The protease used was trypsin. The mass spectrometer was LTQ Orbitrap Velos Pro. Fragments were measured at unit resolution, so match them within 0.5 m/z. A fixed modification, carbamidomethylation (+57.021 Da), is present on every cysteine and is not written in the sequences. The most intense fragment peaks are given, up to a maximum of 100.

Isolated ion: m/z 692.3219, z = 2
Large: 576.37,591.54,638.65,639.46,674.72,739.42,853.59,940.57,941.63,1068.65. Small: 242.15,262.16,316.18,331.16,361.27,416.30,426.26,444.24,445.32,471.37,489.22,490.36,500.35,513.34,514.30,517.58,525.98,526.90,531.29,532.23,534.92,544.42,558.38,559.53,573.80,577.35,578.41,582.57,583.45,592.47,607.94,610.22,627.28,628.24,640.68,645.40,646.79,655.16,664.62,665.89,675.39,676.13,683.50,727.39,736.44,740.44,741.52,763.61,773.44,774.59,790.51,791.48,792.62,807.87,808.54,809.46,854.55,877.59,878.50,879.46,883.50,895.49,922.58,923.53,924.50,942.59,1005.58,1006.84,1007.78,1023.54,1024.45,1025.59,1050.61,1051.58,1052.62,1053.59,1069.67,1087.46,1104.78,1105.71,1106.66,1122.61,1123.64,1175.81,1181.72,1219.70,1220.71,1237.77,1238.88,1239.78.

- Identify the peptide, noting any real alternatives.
  SDIQSNYSQVDK [confident]

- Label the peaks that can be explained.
  262.16 (y2) | 361.27 (y3) | 489.22 (y4) | 576.37 (y5) | 739.42 (y6) | 853.59 (y7) | 940.57 (y8) | 1068.65 (y9) | 534.92 (y9^2+) | 1181.72 (y10) | 591.54 (y10^2+) | 316.18 (b3) | 444.24 (b4) | 531.29 (b5) | 645.40 (b6) | 808.54 (b7) | 895.49 (b8) | 1023.54 (b9) | 1122.61 (b10) | 1237.77 (b11) | 558.38 (y5-18) | 922.58 (y8-18) | 1050.61 (y9-18) | 1051.58 (y9-17) | 525.98 (y9-18^2+) | 582.57 (y10-18^2+) | 426.26 (b4-18) | 513.34 (b5-18) | 514.30 (b5-17) | 627.28 (b6-18) | 790.51 (b7-18) | 791.48 (b7-17) | 878.50 (b8-17) | 1005.58 (b9-18) | 1105.71 (b10-17) | 1219.70 (b11-18) | 416.30 (a4) | 683.50 (p-18^2+) | 445.32 (b4 isotope) | 490.36 (y4 isotope) | 532.23 (b5 isotope) | 577.35 (y5 isotope) | 740.44 (y6 isotope) | 792.62 (b7-17 isotope) | 809.46 (b7 isotope) | 854.55 (y7 isotope) | 879.46 (b8-17 isotope) | 941.63 (y8 isotope) | 1024.45 (b9 isotope) | 1052.62 (y9-17 isotope) | 1069.67 (y9 isotope) | 1106.66 (b10-17 isotope) | 1123.64 (b10 isotope) | 1238.88 (b11 isotope)

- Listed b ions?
  b3, b4, b5, b6, b7, b8, b9, b10 and b11.

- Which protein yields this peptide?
  Prolipoprotein (TS59_0547, A0AAE2JTH7, Mycoplasma mycoides), residues 338 to 349.